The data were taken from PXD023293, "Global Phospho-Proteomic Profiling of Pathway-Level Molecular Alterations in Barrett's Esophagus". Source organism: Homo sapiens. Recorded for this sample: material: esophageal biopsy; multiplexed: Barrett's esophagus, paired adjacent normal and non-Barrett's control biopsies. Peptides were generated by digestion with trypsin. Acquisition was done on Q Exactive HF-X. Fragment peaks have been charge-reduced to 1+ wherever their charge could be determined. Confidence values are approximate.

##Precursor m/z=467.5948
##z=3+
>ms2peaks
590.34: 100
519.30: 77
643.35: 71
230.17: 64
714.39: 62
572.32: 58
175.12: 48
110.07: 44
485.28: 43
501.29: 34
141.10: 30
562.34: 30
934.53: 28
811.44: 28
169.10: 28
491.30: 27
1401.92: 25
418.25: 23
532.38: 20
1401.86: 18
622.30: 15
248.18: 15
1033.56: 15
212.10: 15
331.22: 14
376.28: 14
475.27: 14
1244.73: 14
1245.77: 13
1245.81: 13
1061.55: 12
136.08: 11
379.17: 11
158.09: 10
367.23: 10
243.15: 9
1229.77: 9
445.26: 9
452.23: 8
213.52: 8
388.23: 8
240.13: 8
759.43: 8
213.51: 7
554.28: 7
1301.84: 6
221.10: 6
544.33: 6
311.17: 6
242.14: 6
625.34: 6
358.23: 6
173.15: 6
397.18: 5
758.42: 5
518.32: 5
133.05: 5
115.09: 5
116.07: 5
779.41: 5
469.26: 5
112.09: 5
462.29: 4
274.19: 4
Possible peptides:
- [TMT6plex]-TSTAPAASPNVR, 99%
Formula: C56[13C]4H102N17[15N]O20
Precursor mass error: +0.2 ppm
Cleavages seen: 11 of 11
From protein: Pyruvate carboxylase, mitochondrial (PC, P11498)
Organism: Homo sapiens
Neutral mass: 1399.763 Da
Residues whose order the peaks leave open: none
Fragment matches: immonium R-NH3 = 112.09; int. AP-CO = 141.10; y1-NH3 = 158.09; int. AP = 169.10; y1 = 175.12; int. PN = 212.10; cleaved tag = 230.17; int. APA = 240.13; y4²⁺ = 243.15; y2 = 274.19; int. PNV = 311.17; b1 = 331.22; y3 = 388.23; b2 = 418.25; y4 = 485.28; a3 = 491.30; b3-H2O = 501.29; b3 = 519.30; a4 = 562.34; y5 = 572.32; b4 = 590.34; y6-H2O = 625.34; y6 = 643.35; y7 = 714.39; b6 = 758.42; y8 = 811.44